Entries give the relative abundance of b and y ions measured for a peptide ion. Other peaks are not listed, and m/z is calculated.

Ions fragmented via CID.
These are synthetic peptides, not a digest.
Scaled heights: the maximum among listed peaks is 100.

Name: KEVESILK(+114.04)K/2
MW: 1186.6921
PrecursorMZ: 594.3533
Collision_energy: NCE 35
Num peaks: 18
258.145 15 b2
357.213 13 b3
389.251 44 y2
400.232 1 b7^2
465.785 2 y7^2
486.256 23 b4
502.335 49 y3
521.301 15 b8^2
530.306 6 y8^2
573.288 7 b5
615.419 20 y4
686.372 27 b6
702.451 83 y5
799.456 34 b7
831.493 61 y6
930.562 100 y7
1041.594 59 b8
1059.604 98 y8

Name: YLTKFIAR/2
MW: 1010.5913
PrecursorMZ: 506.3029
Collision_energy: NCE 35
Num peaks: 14
175.119 41 y1
246.156 13 y2
277.155 26 b2
317.705 8 y5^2
327.186 3 b5^2
359.240 38 y3
368.229 44 y6^2
378.202 15 b3
424.771 31 y7^2
634.404 33 y5
653.366 8 b5
735.451 100 y6
766.450 5 b6
837.487 36 b7

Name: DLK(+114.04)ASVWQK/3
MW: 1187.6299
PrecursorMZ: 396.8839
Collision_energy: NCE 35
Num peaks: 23
147.113 3 y1
229.118 25 b2
231.129 9 y3^2
236.132 11 b3^2
271.650 15 b4^2
275.171 5 y2
280.663 11 y4^2
315.166 17 b5^2
324.179 13 y5^2
359.698 20 y6^2
364.701 18 b6^2
457.740 3 b7^2
461.251 65 y3
471.256 29 b3
480.767 100 y7^2
521.769 3 b8^2
537.309 16 y8^2
542.293 11 b4
560.319 25 y4
629.325 8 b5
647.351 16 y5
718.388 6 y6
728.394 3 b6